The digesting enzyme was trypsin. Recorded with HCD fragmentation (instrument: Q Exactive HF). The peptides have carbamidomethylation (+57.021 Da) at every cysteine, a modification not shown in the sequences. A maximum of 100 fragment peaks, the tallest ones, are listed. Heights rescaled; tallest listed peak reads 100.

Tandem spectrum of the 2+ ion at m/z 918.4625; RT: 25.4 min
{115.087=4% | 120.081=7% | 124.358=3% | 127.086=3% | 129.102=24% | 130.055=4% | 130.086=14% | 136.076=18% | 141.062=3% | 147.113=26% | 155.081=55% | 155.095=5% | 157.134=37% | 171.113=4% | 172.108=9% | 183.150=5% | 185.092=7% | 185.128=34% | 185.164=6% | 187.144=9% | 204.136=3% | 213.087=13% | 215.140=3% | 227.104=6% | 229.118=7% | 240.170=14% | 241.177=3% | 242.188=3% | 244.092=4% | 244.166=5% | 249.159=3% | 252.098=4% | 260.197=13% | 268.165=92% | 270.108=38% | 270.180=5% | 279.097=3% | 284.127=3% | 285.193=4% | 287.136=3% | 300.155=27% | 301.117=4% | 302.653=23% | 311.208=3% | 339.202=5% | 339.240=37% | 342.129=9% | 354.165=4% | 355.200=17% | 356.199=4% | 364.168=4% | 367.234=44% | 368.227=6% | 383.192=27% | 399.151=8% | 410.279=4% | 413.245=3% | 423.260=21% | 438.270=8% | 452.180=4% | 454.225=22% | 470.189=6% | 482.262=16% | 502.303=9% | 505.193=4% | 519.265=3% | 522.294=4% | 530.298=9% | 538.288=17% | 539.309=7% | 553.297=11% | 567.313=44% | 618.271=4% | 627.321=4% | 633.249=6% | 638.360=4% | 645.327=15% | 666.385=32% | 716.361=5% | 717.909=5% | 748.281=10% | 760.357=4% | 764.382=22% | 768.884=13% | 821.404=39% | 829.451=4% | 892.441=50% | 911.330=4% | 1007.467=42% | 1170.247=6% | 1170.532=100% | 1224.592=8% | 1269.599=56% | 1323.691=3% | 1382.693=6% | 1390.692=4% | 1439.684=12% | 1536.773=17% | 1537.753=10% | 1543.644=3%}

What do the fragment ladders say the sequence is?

The precursor sits at m/z 918.4625 with charge 2+, so the neutral mass is 1834.910 Da.

For the y series, read from the C-terminus and start from water plus a proton (19.018):
y1 147.113: +128.095 = K
y2 260.197: +113.084 = L/I
y3 423.260: +163.063 = Y
y4 538.288: +115.028 = D
y6 764.382: +226.094 = a gap that fits E + P (order open)
y7 821.404: +57.022 = G
y8 892.441: +71.037 = A
y9 1007.467: +115.026 = D
y10 1170.532: +163.065 = Y
y11 1269.599: +99.067 = V
y12 1382.693: +113.094 = L/I
From the last y ion up to MH+: 453.22 = a gap, left open

Start at 1.007 (a proton) and follow the b series from the N-terminus:
b2 185.128: +184.121 = a gap that fits A + L/I (order open)
b3 300.155: +115.027 = D
b5 454.225: +154.070 = a gap that fits G + P (order open)
b6 567.313: +113.088 = L/I
b7 666.385: +99.072 = V
b8 829.451: +163.066 = Y

From these steps alone: <gap 184.121>D<gap 154.070>LVYDAG<gap 226.094>DYLK. I and L are not distinguished.

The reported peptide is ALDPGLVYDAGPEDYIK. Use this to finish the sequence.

AL weighs 184.121, for the gap of 184.121.
PG weighs 154.074, for the gap of 154.070.
PE weighs 226.095, for the gap of 226.094.
The whole peptide comes to 1834.899 Da, against 1834.910 measured.

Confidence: high
Annotation:
| m/z | ion |
|---|---|
| 1170.532 | y10 |
| 268.165 | PGL internal |
| 1269.599 | y11 |
| 155.081 | PG internal |
| 892.441 | y8 |
| 567.313 | b6 |
| 367.234 | PGLV internal |
| 1007.467 | y9 |
| 821.404 | y7 |
| 270.108 | DPG internal |
| 157.134 | a2 |
| 185.128 | b2 |
| 666.385 | b7 |
| 383.192 | LDPG internal |
| 300.155 | b3 |
| 147.113 | y1 |
| 129.102 | y1-H2O |
| 764.382 | y6 |
| 454.225 | b5 |
| 423.260 | y3 |
| 136.076 | imm(Y) |
| 538.288 | y4 |
| 645.327 | PGLVYD internal |
| 130.086 | y1-NH3 |
| 768.884 | y14++ |
| 260.197 | y2 |
| 213.087 | DP internal |
| 342.129 | PED internal |
| 530.298 | PGLVY internal |
| 399.151 | GPED internal |
| 185.092 | DP-CO internal |
| 229.118 | LD internal |
| 227.104 | PE internal |
| 1382.693 | y12 |
| 270.180 | GLV internal |
| 171.113 | GL internal |
| 244.092 | DAG internal |
| 829.451 | b8 |
| 505.193 | PEDY internal |
| 242.188 | y2-H2O |
| 127.086 | PG-CO internal |
| 279.097 | YD internal |